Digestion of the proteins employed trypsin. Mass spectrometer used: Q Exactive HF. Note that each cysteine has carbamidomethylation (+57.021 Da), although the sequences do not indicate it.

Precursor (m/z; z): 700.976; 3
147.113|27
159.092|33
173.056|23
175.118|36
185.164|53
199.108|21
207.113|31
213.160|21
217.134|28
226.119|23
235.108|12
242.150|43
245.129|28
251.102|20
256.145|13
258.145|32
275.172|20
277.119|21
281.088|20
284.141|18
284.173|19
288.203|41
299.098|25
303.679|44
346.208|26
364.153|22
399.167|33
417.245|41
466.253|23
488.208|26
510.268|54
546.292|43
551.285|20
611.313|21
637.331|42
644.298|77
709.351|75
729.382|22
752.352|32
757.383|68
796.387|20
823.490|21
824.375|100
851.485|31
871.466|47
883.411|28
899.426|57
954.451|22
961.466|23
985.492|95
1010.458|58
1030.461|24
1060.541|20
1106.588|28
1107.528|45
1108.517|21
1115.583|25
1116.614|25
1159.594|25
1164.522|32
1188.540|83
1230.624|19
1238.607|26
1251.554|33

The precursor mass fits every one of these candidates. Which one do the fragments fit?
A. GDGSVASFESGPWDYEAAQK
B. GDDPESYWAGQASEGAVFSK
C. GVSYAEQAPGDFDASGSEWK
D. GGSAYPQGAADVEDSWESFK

A, namely GDGSVASFESGPWDYEAAQK. The number of matched b and y ions is 12 for A, 2 for B, 1 for C and 1 for D.

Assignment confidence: secure
Peak assignments:
  147.113 y1
  275.172 y2
  346.208 y3
  417.245 y4
  546.292 y5
  709.351 y6
  824.375 y7
  1010.458 y8
  1107.528 y9
  1164.522 y10
  1251.554 y11
  173.056 b2
  258.145 y2-NH3
  299.098 b4-H2O
  364.153 internal SFE
  399.167 internal PWD
  159.092 immonium W